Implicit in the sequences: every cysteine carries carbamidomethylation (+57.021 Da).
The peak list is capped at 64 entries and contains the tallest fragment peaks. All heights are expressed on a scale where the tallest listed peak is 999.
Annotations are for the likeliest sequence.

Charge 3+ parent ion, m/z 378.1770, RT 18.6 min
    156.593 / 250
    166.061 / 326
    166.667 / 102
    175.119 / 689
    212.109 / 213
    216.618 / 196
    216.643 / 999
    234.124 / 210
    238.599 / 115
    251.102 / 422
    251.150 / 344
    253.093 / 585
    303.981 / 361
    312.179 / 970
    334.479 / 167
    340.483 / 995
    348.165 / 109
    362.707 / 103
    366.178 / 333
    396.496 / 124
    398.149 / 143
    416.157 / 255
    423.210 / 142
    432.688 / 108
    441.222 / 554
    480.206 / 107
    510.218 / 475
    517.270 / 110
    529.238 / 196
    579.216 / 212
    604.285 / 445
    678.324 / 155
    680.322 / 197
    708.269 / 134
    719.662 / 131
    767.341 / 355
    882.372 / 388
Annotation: y7^3+ at 340.483, y2 at 312.179, y1 at 175.119, internal-HD at 253.093, y3 at 441.222, y7^2+ at 510.218, y4 at 604.285, y6 at 882.372, y5 at 767.341, b2 at 251.150, b3 at 366.178, internal-HDY at 416.157, y2^2+ at 156.593, y3-18^2+ at 212.109, internal-HDYY at 579.216, b4 at 529.238, y3-18 at 423.210, b3-18 at 348.165, y6-18^2+ at 432.688
Ranking: {"IHDYYEHR": 0.99}
Mods: none
Chemical formula: C51H69N15O15
Calculated monoisotopic mass: 1131.5098 Da
Precursor mass error: -0.5 ppm
Matched intensity: 65%
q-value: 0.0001
Precursor neutral mass: 1131.509 Da
Order not shown by the fragments: none

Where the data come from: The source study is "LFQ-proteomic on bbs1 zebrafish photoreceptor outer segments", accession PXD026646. Sample origin: Danio rerio. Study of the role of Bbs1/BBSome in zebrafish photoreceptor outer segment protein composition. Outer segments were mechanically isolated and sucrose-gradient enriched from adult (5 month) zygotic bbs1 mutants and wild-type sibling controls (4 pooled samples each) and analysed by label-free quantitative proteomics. Sample conditions: material: photoreceptor outer segments (retina); genotype: bbs1 knockout; time: adult, 5 months; extract: sucrose gradient enriched outer segments. Cleavage enzyme: trypsin. These are HCD spectra acquired on Q Exactive HF.